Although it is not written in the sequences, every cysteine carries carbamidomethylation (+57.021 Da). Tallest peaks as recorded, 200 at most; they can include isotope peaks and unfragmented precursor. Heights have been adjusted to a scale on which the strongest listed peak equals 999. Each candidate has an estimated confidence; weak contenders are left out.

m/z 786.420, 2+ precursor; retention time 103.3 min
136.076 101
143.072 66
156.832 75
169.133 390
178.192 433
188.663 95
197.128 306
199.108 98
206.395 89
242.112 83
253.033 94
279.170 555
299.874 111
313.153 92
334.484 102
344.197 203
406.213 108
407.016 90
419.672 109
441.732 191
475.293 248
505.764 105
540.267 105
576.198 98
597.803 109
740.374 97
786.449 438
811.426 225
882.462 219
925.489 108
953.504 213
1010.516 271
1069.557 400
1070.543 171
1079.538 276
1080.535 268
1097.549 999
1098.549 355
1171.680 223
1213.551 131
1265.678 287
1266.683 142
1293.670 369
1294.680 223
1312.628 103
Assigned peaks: y2+ +FL (279.170); y4+ +PV (475.293); b7+ (740.374); b8+ +A (811.426); b8++ (406.213); b9+ +A (882.462); b9++ (441.732); b10+ +A (953.504); b11+ +G (1010.516); b11++ (505.764); b12+ +S (1097.549); b13++ +P (597.803); b14+ +V (1293.670); b12-H2O+ (1079.538); b12-H2O++ (540.267); a12+ (1069.557); a14+ (1265.678); internal PV-CO (169.133); internal PV (197.128); internal GSP (242.112); internal AGSP (313.153); internal PVF (344.197); b12-H2O+ isotope (1080.535); b12+ isotope (1098.549); a14+ isotope (1266.683); b14+ isotope (1294.680)
Proposed peptide: RPMANGLAAAGSPVFL
Match confidence: 99%
Mods: none; Elemental formula: C70H114N20O19S; Theoretical neutral mass: 1570.8290 Da; Bond coverage: 8 of 15; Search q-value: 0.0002; Source protein: Monocarboxylate transporter 4 (SLC16A3, O15427); Location: 145-160; Organism: Homo sapiens; Termini: one end was not made by the enzyme; Residues the ladder does not order: R1-L7, F15-L16

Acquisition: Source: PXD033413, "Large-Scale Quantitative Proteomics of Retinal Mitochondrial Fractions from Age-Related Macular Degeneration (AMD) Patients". Sampled organism(s): Homo sapiens. Recorded for this sample: material: retinal pigment epithelium, organelle-enriched fraction; clinical group: early AMD (Minnesota Grading System stage 2). Digest: trypsin. MS used: Orbitrap Fusion Lumos.